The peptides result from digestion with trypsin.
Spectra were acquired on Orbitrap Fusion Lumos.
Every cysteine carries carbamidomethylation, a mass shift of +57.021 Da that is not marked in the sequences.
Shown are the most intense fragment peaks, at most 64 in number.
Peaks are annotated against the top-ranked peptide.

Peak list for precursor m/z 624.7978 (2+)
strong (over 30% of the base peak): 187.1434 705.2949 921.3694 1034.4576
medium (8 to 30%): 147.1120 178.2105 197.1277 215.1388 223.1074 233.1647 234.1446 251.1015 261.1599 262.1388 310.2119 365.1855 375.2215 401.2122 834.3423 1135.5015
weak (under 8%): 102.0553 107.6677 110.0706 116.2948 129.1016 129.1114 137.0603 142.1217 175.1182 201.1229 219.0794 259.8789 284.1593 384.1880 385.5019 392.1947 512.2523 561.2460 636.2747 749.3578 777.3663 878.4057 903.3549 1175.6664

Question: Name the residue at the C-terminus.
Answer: Arginine [R].

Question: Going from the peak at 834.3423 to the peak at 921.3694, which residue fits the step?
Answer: A residue mass of 87.0320, that of serine (S), matches the observed gap of 87.0271.

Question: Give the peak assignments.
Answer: 921.37 -> y(8)+, 705.29 -> y(6)+, 1034.46 -> y(9)+, 187.14 -> a(2)+, 215.14 -> b(2)+, 834.34 -> y(7)+, 1135.50 -> y(10)+, 197.13 -> b(2)-H2O+, 401.21 -> y(3)+, 310.21 -> b(3)-H2O+, 175.12 -> y(1)+, 561.25 -> y(4)+, 384.19 -> y(3)-NH3+, 903.35 -> y(8)-H2O+, 201.12 -> IS internal, 129.11 -> imm R, 102.06 -> imm E

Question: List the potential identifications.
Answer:
  ITISEGSCPER	confident, 99%